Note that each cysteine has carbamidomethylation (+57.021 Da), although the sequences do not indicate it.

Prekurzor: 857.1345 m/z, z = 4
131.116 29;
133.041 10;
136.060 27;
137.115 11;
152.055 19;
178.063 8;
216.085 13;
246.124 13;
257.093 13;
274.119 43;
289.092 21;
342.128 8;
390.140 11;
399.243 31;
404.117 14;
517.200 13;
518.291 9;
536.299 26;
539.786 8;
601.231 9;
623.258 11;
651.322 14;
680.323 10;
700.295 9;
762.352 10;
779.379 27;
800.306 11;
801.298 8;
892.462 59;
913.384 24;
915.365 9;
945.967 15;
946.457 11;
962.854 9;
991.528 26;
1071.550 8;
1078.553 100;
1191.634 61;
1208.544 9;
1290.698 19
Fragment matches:
y3 +PFK(+8) 399.243
y4 +H 536.299
y5 +D 651.322
y6 +Q 779.379
y7 +I 892.462
y8 +V 991.528
y9 +S 1078.553
y9++ 539.786
y10 +I 1191.634
y11 +V 1290.698
y16++ 945.967
b2 +IC 274.119
b4 +QD 517.200
b7 +MK(+8)E 913.384
y1-H2O 137.115
y4-H2O 518.291
y6-NH3 762.352
a2 246.124
int. CQ 289.092
int. PED 342.128
int. TCQ 390.140
int. CQD 404.117
int. PNTCQ 601.231
int. PNTCQV 700.295
imm. C(cam) 133.041
y16++ 13C 946.457
Best hit: ICQDMK(+8)EPEDNS(ph)PNTCQVISVIQDHPFK(+8) (very strong)
Formula: C128[13C]12H222N35[15N]4O52PS3; Precursor error: -0.6 ppm; Bonds covered: 13 of 27; From protein: Hemogen (HEMGN, Q9BXL5); Protein positions: 190-217; Taxon: Homo sapiens; Stretches of unproven order: I1-C2, Q3-D4, M5-E7, P8-S12, P13-Q17, P26-K28

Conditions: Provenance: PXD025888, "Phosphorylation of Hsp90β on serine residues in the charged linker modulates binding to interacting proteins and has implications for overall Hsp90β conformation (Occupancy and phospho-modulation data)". The specimen is from Homo sapiens. Measured on Orbitrap Fusion.